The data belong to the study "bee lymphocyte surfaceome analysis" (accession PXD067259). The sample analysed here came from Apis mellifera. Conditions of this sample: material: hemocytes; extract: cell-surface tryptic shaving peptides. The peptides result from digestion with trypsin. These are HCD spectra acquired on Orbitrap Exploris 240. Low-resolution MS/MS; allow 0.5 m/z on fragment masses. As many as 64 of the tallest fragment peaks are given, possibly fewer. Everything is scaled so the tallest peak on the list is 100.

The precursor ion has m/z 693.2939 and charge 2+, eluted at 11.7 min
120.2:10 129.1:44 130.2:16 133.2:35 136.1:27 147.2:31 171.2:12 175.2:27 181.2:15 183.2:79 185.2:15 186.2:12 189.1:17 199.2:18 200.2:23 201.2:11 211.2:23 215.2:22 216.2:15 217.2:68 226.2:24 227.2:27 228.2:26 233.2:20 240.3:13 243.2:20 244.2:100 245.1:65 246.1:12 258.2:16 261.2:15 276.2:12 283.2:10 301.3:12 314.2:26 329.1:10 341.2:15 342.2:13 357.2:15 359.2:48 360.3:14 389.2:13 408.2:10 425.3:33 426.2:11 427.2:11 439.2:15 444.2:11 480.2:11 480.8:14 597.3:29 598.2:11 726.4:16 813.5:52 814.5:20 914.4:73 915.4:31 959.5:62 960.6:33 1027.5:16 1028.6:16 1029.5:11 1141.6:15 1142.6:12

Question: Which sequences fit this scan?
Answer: DENLTSEGDSYR (99%)

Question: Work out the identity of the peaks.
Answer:
914.4	y8
217.2	a2
813.5	y7
359.2	b3
425.3	y3
915.4	y8 M+1
597.3	y5
227.2	b2-18
136.1	immonium Y
175.2	y1
814.5	y7 M+1
1027.5	y9
726.4	y6
1141.6	y10
341.2	b3-18
360.3	b3 M+1
1142.6	y10 M+1
426.2	y3 M+1
444.2	a4
598.2	y5 M+1
408.2	y3-17